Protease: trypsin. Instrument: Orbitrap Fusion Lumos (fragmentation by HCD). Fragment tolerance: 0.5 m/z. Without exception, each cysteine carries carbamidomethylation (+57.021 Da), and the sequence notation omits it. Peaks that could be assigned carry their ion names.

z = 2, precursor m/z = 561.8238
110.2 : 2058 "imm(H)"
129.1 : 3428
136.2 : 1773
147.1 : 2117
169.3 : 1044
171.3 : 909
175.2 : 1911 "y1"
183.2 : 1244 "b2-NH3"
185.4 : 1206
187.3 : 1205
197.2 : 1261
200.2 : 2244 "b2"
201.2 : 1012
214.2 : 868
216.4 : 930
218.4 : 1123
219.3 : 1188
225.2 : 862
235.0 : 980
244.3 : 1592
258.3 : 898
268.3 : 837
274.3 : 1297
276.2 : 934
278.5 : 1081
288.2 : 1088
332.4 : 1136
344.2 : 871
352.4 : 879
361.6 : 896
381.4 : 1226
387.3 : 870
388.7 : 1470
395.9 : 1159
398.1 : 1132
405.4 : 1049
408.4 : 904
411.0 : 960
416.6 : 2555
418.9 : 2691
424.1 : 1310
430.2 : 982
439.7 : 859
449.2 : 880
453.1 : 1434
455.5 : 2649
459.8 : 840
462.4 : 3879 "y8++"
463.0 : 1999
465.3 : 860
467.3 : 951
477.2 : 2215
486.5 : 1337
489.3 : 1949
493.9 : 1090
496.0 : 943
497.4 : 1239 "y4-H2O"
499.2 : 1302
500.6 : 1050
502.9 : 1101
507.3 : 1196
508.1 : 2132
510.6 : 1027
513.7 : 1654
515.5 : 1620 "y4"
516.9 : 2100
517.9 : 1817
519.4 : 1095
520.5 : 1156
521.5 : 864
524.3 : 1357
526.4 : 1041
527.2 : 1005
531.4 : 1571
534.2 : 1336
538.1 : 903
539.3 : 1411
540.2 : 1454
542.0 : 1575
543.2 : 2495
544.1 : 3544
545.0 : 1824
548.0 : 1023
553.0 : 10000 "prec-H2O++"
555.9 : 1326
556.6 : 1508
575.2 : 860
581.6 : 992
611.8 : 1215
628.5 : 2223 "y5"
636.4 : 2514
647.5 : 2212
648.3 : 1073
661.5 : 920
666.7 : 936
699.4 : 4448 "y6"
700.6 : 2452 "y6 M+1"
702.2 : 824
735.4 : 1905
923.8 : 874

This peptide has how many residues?
Residue count: 10.

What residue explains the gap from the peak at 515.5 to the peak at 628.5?
The distance between the peaks is 113.0, which fits the residue mass of leucine or isoleucine (L/I), 113.1.

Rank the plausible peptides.
AQSHALVQLR (high, 99%)

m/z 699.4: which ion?
m/z 699.4 corresponds to y6, i.e. the last 6 residues (ALVQLR), charge 1+.

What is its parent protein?
G-patch domain and KOW motifs-containing protein (Gpkow, Q56A08, Mus musculus), residues 454 to 463.

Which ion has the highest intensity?
Ion prec-H2O++ is the peak at m/z 553.0: the whole peptide after loss of water.

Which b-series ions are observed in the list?
b2.